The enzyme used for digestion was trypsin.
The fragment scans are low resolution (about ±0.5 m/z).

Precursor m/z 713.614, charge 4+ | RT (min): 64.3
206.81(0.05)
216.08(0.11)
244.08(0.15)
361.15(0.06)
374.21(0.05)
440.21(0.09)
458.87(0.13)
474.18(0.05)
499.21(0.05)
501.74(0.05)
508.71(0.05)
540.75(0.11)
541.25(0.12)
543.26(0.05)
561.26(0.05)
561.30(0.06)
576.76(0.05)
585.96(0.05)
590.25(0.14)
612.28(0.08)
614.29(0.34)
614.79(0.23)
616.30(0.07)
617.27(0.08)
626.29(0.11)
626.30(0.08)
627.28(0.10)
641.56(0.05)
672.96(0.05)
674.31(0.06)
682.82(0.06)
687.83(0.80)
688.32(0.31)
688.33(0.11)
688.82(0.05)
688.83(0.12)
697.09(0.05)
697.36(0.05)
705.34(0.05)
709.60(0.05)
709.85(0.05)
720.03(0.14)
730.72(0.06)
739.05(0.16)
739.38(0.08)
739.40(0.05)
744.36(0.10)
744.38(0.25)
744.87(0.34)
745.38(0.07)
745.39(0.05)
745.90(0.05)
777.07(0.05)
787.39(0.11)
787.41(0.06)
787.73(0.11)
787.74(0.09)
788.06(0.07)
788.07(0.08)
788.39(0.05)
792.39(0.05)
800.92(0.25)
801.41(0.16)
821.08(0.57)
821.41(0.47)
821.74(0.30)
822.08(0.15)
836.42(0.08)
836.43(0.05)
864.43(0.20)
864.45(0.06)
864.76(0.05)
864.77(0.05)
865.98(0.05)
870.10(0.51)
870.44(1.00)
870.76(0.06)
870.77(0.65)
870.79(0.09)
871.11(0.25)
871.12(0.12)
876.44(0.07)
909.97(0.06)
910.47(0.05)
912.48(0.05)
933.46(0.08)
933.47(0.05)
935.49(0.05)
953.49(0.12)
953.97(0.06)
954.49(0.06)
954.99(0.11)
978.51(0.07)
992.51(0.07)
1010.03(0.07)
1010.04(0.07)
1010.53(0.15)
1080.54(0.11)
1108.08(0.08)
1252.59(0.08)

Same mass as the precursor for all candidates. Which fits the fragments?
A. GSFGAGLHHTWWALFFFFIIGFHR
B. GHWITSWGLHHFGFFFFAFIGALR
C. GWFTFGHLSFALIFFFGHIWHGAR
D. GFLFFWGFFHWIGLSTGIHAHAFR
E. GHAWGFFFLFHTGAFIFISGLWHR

Answer: C

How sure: very strong, 99%
Fragment annotation:
| m/z | ion |
|---|---|
| 216.08 | a2 |
| 244.08 | b2 |
| 440.21 | y4 |
| 540.75 | y9++ |
| 614.29 | y10++ |
| 626.29 | y5 |
| 682.82 | b12++ |
| 687.83 | y11++ |
| 744.87 | y12++ |
| 787.73 | y20+++ |
| 800.92 | y13++ |
| 821.08 | y21+++ |
| 836.42 | y14++ |
| 870.44 | y22+++ |
| 876.44 | y7 |
| 909.97 | y15++ |
| 933.46 | y8 |
| 953.49 | y16++ |
| 1010.53 | y17++ |
| 1080.54 | y9 |